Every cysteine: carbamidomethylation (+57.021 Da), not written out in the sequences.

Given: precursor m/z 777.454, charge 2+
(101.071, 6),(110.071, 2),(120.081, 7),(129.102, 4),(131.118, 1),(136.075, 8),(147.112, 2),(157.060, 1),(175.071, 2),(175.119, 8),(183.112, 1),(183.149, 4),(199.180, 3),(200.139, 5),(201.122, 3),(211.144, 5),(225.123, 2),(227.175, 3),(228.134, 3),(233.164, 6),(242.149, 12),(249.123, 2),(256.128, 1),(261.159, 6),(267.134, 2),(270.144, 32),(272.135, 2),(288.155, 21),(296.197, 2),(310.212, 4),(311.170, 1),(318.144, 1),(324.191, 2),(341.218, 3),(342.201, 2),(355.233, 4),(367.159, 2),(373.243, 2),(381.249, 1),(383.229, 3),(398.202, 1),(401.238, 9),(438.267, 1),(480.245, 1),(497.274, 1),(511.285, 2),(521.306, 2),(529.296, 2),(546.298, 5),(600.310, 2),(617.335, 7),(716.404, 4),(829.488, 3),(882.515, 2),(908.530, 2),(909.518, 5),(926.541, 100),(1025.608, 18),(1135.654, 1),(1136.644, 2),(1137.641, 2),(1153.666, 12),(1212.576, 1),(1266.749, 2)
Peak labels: 175.119 [y1]; 546.298 [y5]; 617.335 [y6]; 716.404 [y7]; 829.488 [y8]; 926.541 [y9]; 1025.608 [y10]; 1153.666 [y11]; 1266.749 [y12]; 175.071 [b2]; 288.155 [b3]; 401.238 [b4]; 529.296 [b5]; 272.135 [y2-NH3]; 600.310 [y6-NH3]; 908.530 [y9-H2O]; 909.518 [y9-NH3]; 1135.654 [y11-H2O]; 1136.644 [y11-NH3]; 157.060 [b2-H2O]; 270.144 [b3-H2O]; 383.229 [b4-H2O]; 511.285 [b5-H2O]; 373.243 [a4]; 183.112 [SL-H2O internal]; 183.149 [PL-CO internal]; 199.180 [LL-CO internal]; 200.139 [QV-CO internal]; 201.122 [SL internal]; 211.144 [PL internal]; 227.175 [LL internal]; 228.134 [QV internal]; 242.149 [LQ internal]; 310.212 [VPL internal]; 341.218 [LQV internal]; 355.233 [LLQ internal]; 381.249 [PLVA internal]; 438.267 [LQVP internal]; 101.071 [imm. Q]; 1137.641 [y11-NH3 13C]
Sequences that fit:
1) SSLLQVPLVAGTVNR [99%]
PTMs: none
Elemental formula: C68H120N20O21
Theoretical neutral mass: 1552.8937 Da
Bonds covered: 10 of 14
Protein match: Eukaryotic translation initiation factor 6 (EIF6, P56537)
Taxon: Homo sapiens
Measured neutral mass: 1552.893 Da
Order not fixed by the main ion series: G11-N14

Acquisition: Source species: Homo sapiens. Conditions of this sample: clinical group: histologically normal; time: adult; material: esophagus; extract: SDS-PAGE gel protein fractionation; method: gel fractionation, LTQ Orbitrap Velos; fraction: 08. How were the ions fragmented? By HCD.